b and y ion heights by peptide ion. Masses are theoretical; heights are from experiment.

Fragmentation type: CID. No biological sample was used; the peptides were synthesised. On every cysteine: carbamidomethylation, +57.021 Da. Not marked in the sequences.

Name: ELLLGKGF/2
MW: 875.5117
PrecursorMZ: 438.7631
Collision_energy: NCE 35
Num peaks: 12
166.09 3 y1
223.11 4 y2
243.13 7 b2
317.70 11 y6++
351.20 9 y3
356.22 7 b3
374.24 11 y7++
408.22 100 y4
469.30 5 b4
521.31 23 y5
634.39 14 y6
711.44 2 b7

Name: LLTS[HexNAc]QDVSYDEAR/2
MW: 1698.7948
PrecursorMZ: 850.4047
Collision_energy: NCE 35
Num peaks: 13
246.16 3 y2
375.20 9 y3
490.23 15 y4
541.74 2 y9++
653.29 14 y5
737.32 7 y11++
740.32 100 y6
839.39 10 y7
861.42 1 b6
954.42 18 y8
960.49 1 b7
1082.47 12 y9
1525.69 1 b12

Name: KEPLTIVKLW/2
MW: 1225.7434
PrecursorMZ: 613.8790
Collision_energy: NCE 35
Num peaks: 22
205.10 13 y1
258.14 13 b2
318.18 28 y2
391.24 2 b7++
436.78 1 y7++
446.28 26 y3
455.29 2 b8++
468.28 8 b4
485.31 25 y8++
511.83 58 b9++
545.34 26 y4
549.83 7 y9++
569.33 7 b5
658.43 14 y5
682.41 12 b6
759.48 21 y6
781.48 25 b7
872.56 4 y7
909.58 41 b8
969.61 100 y8
1022.66 12 b9
1098.66 16 y9

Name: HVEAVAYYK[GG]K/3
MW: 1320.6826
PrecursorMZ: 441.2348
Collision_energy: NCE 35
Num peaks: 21
147.11 3 y1
237.13 13 b2
268.64 10 b5++
276.66 14 y3++
304.16 23 b6++
358.19 89 y4++
366.18 7 b3
385.70 20 b7++
389.25 29 y2
393.71 80 y5++
437.21 1 b4
467.23 3 b8++
478.76 5 y7++
536.28 94 b5
552.31 100 y3
588.30 38 b9++
592.82 3 y9++
607.32 99 b6
715.38 56 y4
770.38 21 b7
786.41 24 y5

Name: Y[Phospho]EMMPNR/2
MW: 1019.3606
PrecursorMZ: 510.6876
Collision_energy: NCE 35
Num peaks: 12
175.12 2 y1
289.16 2 y2
373.08 24 b2
386.21 100 y3
389.17 3 y6++
504.12 13 b3
517.26 18 y4
635.16 49 b4
648.30 29 y5
732.21 1 b5
777.34 2 y6
846.26 3 b6

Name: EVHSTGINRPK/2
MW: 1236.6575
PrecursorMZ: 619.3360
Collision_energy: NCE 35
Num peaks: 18
244.17 6 y2
366.18 18 b3
400.27 6 y3
436.75 6 y8++
453.21 4 b4
505.28 84 y9++
514.31 14 y4
546.28 20 b10++
554.81 24 y10++
611.28 100 b6
627.39 4 y5
684.42 20 y6
724.36 12 b7
785.46 22 y7
838.41 2 b8
872.49 39 y8
994.51 4 b9
1091.56 2 b10